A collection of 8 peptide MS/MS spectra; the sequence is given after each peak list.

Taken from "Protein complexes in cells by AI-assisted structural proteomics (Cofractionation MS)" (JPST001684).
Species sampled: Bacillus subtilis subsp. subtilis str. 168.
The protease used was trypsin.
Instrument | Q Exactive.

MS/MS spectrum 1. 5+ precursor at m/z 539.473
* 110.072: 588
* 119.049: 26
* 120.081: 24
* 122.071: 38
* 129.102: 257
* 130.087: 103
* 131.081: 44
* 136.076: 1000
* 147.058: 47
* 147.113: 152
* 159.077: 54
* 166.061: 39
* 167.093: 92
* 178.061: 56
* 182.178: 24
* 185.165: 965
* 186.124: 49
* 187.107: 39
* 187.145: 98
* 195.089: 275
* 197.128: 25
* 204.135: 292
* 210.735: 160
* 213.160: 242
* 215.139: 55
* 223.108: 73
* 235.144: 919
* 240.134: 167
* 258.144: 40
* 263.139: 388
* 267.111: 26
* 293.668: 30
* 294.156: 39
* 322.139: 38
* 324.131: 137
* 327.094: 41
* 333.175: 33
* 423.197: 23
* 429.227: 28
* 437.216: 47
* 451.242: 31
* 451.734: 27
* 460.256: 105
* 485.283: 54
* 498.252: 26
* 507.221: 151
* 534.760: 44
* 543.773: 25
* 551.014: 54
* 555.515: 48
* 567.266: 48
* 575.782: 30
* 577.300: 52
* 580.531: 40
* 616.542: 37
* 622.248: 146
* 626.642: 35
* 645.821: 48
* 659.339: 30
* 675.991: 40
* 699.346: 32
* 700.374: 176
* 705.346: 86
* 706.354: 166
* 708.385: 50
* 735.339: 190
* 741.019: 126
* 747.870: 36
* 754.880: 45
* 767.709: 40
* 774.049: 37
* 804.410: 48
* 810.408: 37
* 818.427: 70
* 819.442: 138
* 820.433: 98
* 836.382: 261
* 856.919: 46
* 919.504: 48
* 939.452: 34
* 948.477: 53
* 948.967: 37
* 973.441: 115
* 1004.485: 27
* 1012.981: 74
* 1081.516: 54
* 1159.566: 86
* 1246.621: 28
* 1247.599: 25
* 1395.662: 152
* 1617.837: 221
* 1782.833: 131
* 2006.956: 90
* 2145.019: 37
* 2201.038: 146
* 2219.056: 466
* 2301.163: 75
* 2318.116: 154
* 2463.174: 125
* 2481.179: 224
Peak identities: y1 +K (147.113), y2 +G (204.135), y3 +E (333.175), y3^2 (167.093), y4 +C[+71.0371] (507.221), y5 +D (622.248), y6 +I (735.339), y7 +T (836.382), y8 +H (973.441), y9^2 +I (543.773), y15 (1782.833), y16^2 +L (948.477), y17^2 +E (1012.981), y18^2 +H (1081.516), y19 +G (2219.056), y20 +V (2318.116), y20^2 (1159.566), y21 +Y (2481.179), b2 +IV (213.160), b14^2 (804.410), y1-18 (129.102), y1-17 (130.087), y2-18 (186.124), y2-17 (187.107), y9-18^2 (534.760), y16-18^2 (939.452), y17-18 (2006.956), y17-17^2 (1004.485), y18-17 (2145.019), y19-18 (2201.038), y21-18 (2463.174), a2 (185.165), internal-TI-28 (187.145), internal-GH (195.089), internal-TI-18 (197.128), internal-TI (215.139), internal-VY-28 (235.144), internal-VY (263.139), internal-HE (267.111), internal-VGH (294.156), internal-GHE (324.131), internal-VGHE (423.197), internal-GHEL (437.216), immonium H (110.072), immonium Y (136.076)
Interpretation: IVYVGHELPNRAEEIHTIDC[+71.0371]EGK
Posterior probability: 0.90
From protein: Putative adenine deaminase YerA (yerA, O34909)

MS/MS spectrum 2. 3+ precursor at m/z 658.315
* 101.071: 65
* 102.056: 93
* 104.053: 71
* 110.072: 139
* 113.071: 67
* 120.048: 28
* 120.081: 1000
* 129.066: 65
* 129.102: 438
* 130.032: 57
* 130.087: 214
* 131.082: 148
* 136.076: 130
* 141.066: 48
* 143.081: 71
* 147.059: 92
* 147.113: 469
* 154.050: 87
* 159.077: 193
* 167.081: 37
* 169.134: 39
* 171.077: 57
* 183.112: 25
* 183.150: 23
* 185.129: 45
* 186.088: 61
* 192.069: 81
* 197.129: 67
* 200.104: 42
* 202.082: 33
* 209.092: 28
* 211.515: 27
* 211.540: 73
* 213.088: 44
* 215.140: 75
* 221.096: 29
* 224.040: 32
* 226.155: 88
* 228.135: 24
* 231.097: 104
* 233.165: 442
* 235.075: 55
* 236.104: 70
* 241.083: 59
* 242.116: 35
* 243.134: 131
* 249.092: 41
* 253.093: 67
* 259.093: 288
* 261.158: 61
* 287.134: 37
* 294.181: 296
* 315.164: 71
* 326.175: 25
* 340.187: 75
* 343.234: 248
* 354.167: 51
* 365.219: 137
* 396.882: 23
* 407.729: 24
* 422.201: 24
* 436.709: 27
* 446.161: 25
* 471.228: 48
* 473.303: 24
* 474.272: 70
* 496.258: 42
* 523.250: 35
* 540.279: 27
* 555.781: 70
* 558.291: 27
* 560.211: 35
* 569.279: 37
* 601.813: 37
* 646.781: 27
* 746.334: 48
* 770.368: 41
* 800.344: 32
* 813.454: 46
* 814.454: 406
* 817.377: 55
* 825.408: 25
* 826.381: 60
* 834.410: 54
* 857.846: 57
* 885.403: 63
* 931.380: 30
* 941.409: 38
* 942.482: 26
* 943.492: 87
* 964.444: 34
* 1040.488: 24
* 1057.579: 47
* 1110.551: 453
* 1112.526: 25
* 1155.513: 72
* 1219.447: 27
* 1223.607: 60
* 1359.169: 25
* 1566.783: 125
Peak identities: y1 +K (147.113), y2 +F (294.181), y3 +A (365.219), y3^2 (183.112), y7 (885.403), y9 +PK (1110.551), y9^2 (555.781), y14 (1566.783), y15^2 +T (834.410), b2 +AS (159.077), y1-18 (129.102), y1-17 (130.087), y15-18^2 (825.408), b2-18 (141.066), a2 (131.082), internal-TGQ (287.134), internal-PKFEED (746.334), immonium Q (101.071), immonium E (102.056), immonium M (104.053), immonium F (120.081)
Interpretation: ASM(ox)TGTGQLPKFEEDAFK
Posterior probability: 0.99
Modifications: oxidation on M3
Chemical formula: C86H133N21O30S
From protein: Serine--tRNA ligase (serS, P37464)

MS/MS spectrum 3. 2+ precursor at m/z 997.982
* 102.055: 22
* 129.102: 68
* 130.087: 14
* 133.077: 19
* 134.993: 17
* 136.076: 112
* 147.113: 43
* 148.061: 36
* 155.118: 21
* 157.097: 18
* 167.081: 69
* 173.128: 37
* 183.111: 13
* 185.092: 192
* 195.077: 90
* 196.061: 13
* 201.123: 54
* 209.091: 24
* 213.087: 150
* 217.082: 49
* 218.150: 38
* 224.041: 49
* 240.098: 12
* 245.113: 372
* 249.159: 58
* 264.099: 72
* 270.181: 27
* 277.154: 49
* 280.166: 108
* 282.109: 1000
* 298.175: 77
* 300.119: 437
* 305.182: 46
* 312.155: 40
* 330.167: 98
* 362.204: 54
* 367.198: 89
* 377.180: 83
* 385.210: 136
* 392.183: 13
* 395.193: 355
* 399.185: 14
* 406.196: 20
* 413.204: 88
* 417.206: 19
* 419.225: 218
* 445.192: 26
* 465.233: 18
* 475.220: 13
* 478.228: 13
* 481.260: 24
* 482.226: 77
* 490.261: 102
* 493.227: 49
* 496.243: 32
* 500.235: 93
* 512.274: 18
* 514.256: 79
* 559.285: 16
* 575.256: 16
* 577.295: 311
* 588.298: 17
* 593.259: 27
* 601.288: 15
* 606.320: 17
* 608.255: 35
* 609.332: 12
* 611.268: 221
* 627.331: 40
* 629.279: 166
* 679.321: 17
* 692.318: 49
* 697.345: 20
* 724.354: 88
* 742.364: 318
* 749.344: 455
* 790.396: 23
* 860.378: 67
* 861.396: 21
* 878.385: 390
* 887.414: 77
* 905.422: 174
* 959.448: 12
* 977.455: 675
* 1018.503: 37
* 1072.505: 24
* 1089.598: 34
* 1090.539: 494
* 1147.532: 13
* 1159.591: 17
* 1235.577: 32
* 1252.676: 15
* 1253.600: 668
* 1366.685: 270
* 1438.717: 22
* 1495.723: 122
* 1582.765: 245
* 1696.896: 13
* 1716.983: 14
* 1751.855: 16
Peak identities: y1 +K (147.113), y2 +A (218.150), y3 +S (305.182), y4 +G (362.204), y5 +G (419.225), y6 +A (490.261), y7 +S (577.295), y8 +D (692.318), y9 +G (749.344), y10 +E (878.385), y11 +V (977.455), y12 +I (1090.539), y13 +Y (1253.600), y14 +L (1366.685), y15 +E (1495.723), y16 +S (1582.765), b2 +DP (213.087), b3 +S (300.119), b4 +I (413.204), b5 +S (500.235), b6 +E (629.279), b7 +L (742.364), b8 +Y (905.422), b9 +I (1018.503), y1-18 (129.102), y1-17 (130.087), y2-17 (201.123), y7-18 (559.285), y10-18 (860.378), y11-18 (959.448), b2-18 (195.077), b3-18 (282.109), b4-18 (395.193), b5-18 (482.226), b6-18 (611.268), b7-18 (724.354), b8-18 (887.414), a2 (185.092), a4 (385.210), internal-SE (217.082), internal-LY-28 (249.159), internal-LY (277.154), internal-PSI-18 (280.166), internal-PSI (298.175), internal-ISE-18 (312.155), internal-ISE (330.167), internal-ELY (406.196), internal-SELY (493.227), internal-PSISEL (627.331), immonium E (102.055), immonium Y (136.076)
Interpretation: DPSISELYIVEGDSAGGSAK
Posterior probability: 0.99
Modifications: none
Chemical formula: C85H135N21O34
From protein: DNA gyrase subunit B (gyrB, P05652)

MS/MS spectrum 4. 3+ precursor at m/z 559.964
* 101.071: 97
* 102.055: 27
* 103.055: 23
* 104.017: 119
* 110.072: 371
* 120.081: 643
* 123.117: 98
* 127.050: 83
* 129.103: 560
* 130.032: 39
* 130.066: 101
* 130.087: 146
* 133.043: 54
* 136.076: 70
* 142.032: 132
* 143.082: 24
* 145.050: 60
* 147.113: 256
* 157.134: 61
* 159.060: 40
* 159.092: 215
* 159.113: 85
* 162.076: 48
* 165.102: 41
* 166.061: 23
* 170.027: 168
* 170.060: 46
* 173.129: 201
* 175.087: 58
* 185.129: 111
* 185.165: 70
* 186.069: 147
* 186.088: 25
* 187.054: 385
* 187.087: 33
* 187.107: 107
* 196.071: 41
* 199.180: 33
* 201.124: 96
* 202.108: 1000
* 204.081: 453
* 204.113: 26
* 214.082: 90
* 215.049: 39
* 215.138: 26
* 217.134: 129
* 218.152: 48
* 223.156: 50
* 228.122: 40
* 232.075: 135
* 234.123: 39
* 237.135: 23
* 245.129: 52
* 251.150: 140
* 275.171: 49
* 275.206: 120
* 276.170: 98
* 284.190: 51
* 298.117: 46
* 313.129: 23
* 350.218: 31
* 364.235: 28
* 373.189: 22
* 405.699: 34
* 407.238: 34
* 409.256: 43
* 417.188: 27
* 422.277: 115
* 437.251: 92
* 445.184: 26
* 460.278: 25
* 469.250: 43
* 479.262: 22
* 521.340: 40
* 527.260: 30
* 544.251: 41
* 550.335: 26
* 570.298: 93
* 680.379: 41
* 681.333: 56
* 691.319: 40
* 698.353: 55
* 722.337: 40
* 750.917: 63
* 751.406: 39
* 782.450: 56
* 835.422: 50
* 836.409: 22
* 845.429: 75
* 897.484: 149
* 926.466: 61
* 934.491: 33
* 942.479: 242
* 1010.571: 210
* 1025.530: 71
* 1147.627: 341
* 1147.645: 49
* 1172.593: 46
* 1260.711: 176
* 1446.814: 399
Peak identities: y1 +K (147.113), y2 +K (275.206), y3 +F (422.277), y4 +V (521.340), y6 +FN (782.450), y7 +D (897.484), y8 +L (1010.571), y9 +H (1147.627), y10 +L (1260.711), y12 +SV (1446.814), b2 +GC[+71.0371] (232.075), y1-18 (129.103), y1-17 (130.087), a2 (204.081), internal-VLH (350.218), internal-LHL (364.235), internal-SVLH (437.251), internal-LHLD (479.262), immonium H (110.072), immonium F (120.081)
Interpretation: GC[+71.0371]SVLHLDFNVFKK
Posterior probability: 0.90
From protein: Uncharacterized protein YxiG (yxiG, P42299)

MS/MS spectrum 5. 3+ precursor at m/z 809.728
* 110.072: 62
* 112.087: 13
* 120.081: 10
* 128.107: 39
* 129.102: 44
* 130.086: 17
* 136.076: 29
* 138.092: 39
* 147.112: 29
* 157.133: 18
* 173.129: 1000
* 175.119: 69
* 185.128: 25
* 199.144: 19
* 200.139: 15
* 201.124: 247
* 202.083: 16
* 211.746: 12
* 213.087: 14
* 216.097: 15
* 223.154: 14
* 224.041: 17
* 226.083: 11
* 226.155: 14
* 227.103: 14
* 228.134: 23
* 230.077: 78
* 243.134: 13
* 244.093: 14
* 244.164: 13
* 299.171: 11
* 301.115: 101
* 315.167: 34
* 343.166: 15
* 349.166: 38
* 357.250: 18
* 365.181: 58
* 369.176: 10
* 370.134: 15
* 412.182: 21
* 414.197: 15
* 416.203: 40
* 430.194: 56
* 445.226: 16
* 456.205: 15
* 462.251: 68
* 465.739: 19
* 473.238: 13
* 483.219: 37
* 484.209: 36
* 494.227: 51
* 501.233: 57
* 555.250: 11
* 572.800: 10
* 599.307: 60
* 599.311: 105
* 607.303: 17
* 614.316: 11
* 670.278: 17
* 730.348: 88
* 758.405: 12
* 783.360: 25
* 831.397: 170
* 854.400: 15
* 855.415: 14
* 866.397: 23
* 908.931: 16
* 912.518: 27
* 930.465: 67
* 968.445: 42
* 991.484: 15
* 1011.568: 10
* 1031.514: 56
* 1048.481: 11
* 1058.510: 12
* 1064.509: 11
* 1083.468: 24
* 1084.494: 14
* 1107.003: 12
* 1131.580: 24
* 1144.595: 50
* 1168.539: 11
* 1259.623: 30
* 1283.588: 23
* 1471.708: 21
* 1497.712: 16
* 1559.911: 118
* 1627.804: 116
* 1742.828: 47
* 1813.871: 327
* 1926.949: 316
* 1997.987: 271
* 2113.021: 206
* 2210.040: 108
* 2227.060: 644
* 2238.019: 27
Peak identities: y1 +R (175.119), y2 +C[+71.0371] (349.166), y3 +I (462.251), y4 +H (599.307), y5 +M (730.348), y6 +T (831.397), y6^2 (416.203), y7 +V (930.465), y7^2 (465.739), y8 +T (1031.514), y9 +L (1144.595), y9^2 (572.800), y10 +D (1259.623), y12 +PD (1471.708), y13 +R (1627.804), y14 +D (1742.828), y15 +A (1813.871), y16 +I (1926.949), y17 +A (1997.987), y18 +D (2113.021), y19 +N (2227.060), b2 +SI (201.124), b3 +N (315.167), b4 +D (430.194), b5 +A (501.233), b6 +I (614.316), b12 (1283.588), b14 +LT (1497.712), y3-17 (445.226), y19-17 (2210.040), b4-18 (412.182), b5-18 (483.219), b5-17 (484.209), b8-17 (783.360), a2 (173.129), a5 (473.238), internal-AI-28 (157.133), internal-AI (185.128), internal-IN-28 (200.139), internal-ND-28 (202.083), internal-PD (213.087), internal-IN (228.134), internal-ND (230.077), internal-NDA (301.115), internal-INDA (414.197), immonium H (110.072), immonium R-17 (112.087)
Interpretation: SINDAIADRPDDLTVTMHIC[+71.0371]R
Posterior probability: 0.90
From protein: Uncharacterized protein YxjG (yxjG, P42318)

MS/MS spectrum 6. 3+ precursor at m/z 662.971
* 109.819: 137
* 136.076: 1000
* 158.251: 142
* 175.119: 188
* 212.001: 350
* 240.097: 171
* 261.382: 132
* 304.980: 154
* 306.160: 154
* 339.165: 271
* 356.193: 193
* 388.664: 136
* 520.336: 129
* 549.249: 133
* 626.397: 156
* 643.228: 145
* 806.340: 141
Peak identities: y1 +R (175.119), y2 +M (306.160), y4 +NE (549.249), y6 +EQ (806.340), b3 +QQV (356.193), b2-17 (240.097), b3-17 (339.165), immonium Y (136.076)
Interpretation: QQVLYYTGNNEQNEMR
Posterior probability: 0.90
Modifications: none
Chemical formula: C83H127N25O30S
From protein: Uncharacterized protein YdjN (ydjN, O34353)

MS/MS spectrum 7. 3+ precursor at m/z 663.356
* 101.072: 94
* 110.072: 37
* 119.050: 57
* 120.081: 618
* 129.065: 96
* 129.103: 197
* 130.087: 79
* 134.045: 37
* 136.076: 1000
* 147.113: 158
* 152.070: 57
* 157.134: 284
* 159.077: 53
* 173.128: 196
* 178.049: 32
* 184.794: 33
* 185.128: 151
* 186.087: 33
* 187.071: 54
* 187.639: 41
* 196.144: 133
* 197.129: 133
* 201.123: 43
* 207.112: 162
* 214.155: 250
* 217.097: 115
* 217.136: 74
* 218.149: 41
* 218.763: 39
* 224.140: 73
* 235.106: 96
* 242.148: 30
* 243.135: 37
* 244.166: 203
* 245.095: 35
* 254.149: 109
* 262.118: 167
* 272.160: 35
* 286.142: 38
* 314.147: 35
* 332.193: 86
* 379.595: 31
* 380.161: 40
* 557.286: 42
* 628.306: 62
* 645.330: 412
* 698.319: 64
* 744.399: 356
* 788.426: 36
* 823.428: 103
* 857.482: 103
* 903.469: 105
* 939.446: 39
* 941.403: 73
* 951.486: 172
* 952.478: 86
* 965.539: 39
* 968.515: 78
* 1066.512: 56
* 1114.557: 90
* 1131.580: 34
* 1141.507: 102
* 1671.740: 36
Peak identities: y1 +K (147.113), y2 +A (218.149), y3 +N (332.193), y6 +GQQ (645.330), y7 +V (744.399), y8 +I (857.482), b2 +QI (242.148), b8 (968.515), b9 +Y (1131.580), y1-18 (129.103), y1-17 (130.087), y2-17 (201.123), y5-17^2 (286.142), y6-17 (628.306), b2-18 (224.140), b7-17 (823.428), b8-17 (951.486), b9-17 (1114.557), b9-18^2 (557.286), a1 (101.072), a2 (214.155), internal-GQ (186.087), internal-GQQ (314.147), immonium Y (136.076)
Interpretation: QIVDRLDQYIVGQQNAK
Posterior probability: 0.99
Modifications: none
Chemical formula: C86H142N26O28
From protein: ATP-dependent protease ATPase subunit ClpY (clpY, P39778)

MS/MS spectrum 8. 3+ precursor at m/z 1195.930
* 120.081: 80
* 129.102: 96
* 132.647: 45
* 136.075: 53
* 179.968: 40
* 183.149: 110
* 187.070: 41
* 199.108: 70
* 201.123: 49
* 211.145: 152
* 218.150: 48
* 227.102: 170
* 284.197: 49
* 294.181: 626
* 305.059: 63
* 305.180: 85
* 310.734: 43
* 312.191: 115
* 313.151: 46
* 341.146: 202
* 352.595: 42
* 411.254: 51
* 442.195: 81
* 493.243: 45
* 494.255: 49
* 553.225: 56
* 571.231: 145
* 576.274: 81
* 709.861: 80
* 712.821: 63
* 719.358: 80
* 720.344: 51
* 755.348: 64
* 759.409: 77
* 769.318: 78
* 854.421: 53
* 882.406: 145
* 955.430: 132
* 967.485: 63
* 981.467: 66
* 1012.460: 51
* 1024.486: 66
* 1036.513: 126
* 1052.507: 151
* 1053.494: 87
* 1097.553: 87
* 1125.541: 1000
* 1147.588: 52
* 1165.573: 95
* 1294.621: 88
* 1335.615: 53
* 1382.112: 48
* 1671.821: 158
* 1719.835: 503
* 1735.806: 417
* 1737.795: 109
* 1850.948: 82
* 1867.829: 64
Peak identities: y2 +AK (218.150), y3 +S (305.180), y5 +GM (493.243), y7 +EM(ox) (769.318), y8 +L (882.406), y9 +V (981.467), y10 +A (1052.507), y11 +I (1165.573), y12 +E (1294.621), y16 (1735.806), b9 (955.430), b10 +G (1012.460), b11 +L (1125.541), b18 (1850.948), y1-18 (129.102), y2-17 (201.123), y6-64 (576.274), y11-18 (1147.588), y16-64 (1671.821), b14-18^2 (709.861), b15-18^2 (759.409), internal-LP-28 (183.149), internal-PE-28 (199.108), internal-LP (211.145), internal-PE (227.102), internal-IGL (284.197), internal-PLT-18 (294.181), internal-PLT (312.191), internal-PEN (341.146), internal-PENT (442.195), internal-PENTE (571.231), immonium F (120.081)
Interpretation: TGGNFNNHIGLPLTVLAMPENTEIAVLEM(ox)GMSAK
Posterior probability: 0.85
Modifications: oxidation on M29
Chemical formula: C155H253N41O50S3
From protein: UDP-N-acetylmuramoyl-tripeptide--D-alanyl-D-alanine ligase (murF, P96613)